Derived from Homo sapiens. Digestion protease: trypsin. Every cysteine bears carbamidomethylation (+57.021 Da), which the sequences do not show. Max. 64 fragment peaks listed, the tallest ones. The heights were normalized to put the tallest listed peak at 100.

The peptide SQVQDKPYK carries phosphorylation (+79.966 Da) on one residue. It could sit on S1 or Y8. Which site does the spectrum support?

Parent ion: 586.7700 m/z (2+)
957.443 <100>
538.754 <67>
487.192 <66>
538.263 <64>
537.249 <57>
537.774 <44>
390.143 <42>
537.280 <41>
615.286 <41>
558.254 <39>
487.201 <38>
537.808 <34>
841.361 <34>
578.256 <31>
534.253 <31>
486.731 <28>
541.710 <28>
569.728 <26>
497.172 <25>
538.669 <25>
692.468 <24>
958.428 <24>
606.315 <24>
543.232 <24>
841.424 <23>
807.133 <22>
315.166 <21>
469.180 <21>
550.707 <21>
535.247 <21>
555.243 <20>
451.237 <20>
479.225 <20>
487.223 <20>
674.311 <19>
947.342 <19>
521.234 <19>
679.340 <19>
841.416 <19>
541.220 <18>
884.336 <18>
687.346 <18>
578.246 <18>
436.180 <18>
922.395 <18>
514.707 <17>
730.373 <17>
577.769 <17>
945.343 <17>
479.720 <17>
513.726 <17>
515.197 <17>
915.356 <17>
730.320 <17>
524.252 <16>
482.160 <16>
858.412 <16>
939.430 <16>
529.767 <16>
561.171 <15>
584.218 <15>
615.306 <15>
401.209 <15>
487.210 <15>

So it is Y8: SQVQDKPY(+79.97)K. Ion evidence (y2 at 390.143, y3 at 487.192 and y7 at 957.443) fits Y8, not S1.

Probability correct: 99%
Fragment annotation: {"b3": 315.17, "y2": 390.14, "y3-H2O": 469.18, "y7 2+": 479.23, "y3": 487.19, "b8 2+": 513.73, "y8-H2O 2+": 534.25, "precursor-H3PO4 2+": 537.77, "b5-NH3": 541.22, "b5": 558.25, "precursor-H2O 2+": 577.77, "precursor-NH3 2+": 578.26, "y4": 615.29, "y5": 730.32, "y6-NH3": 841.36, "y7-H2O": 939.43, "y7": 957.44}